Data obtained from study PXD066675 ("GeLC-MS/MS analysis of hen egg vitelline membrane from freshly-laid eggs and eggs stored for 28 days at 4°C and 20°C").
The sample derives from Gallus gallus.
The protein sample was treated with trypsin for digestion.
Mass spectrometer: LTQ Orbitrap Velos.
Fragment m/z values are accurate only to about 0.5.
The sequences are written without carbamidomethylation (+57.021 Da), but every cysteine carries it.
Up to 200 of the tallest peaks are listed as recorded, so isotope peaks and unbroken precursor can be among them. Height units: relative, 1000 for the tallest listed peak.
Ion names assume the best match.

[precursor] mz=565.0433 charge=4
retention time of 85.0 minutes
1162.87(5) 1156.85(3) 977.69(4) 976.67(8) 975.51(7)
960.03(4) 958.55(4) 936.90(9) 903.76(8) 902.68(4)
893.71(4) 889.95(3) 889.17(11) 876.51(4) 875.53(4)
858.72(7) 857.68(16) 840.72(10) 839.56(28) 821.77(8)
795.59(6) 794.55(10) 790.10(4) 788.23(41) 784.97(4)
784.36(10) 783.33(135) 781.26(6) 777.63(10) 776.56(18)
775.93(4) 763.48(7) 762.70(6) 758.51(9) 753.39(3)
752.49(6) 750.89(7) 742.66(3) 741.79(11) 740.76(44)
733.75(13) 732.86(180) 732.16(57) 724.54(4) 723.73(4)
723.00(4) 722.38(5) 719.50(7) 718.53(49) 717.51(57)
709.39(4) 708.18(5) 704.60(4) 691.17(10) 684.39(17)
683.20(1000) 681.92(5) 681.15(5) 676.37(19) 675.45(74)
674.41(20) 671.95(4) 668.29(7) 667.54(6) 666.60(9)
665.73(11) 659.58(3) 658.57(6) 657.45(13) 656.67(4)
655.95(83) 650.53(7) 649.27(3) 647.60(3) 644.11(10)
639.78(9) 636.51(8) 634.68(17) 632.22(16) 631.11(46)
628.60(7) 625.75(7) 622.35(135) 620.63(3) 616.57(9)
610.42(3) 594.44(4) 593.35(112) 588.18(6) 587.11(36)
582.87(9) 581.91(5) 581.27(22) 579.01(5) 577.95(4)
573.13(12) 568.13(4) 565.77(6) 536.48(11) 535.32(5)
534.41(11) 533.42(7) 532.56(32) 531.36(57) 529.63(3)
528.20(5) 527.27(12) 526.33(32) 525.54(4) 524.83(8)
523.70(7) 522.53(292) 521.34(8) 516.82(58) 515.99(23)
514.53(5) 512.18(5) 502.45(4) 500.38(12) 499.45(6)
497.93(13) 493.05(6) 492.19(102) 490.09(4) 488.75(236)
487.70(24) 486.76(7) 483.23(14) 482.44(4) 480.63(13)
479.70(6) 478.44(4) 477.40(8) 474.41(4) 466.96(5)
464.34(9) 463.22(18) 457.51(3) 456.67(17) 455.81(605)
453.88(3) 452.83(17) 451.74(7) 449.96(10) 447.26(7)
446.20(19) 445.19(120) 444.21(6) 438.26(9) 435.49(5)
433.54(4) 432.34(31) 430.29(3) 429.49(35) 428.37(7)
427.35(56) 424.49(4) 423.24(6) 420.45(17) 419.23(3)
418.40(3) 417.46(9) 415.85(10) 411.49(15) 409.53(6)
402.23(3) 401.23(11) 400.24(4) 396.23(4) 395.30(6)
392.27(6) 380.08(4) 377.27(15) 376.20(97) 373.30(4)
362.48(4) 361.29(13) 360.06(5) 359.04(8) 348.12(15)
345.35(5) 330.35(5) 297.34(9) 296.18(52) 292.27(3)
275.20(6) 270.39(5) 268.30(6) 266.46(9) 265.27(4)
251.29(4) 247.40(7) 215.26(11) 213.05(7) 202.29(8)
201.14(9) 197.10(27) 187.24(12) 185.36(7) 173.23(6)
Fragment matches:
* 531.36 = y4
* 683.20 = y12^2
* 455.81 = y12^3
* 732.86 = y13^2 +V
* 488.75 = y13^3
* 783.33 = y14^2 +T
* 522.53 = y14^3
* 839.56 = y15^2 +I
* 593.35 = y16^3 +V
* 622.35 = y17^3 +S
* 655.95 = y18^3 +T
* 581.27 = b11^2
* 376.20 = b3-H2O
* 675.45 = b6-H2O
* 377.27 = b3-H2O 13C
* 676.37 = b6-H2O 13C
Proposed peptides:
#1 EYTSVITVPNGGHWGKWGIR (99%)
Mods: none; Elemental formula: C104H153N29O28; Theoretical neutral mass: 2256.1440 Da; Mass error: +0.0 ppm; Explained intensity: 59%; Bond coverage: 9 of 19; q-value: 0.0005; From protein: Vitelline membrane outer layer protein 1 (VMO1, P41366); Location: 24-43; Protein's organism: Gallus gallus; Neutral mass: 2256.144 Da; Residues whose order the peaks leave open: E1-Y2, P9-G11, G12-K16, W17-R20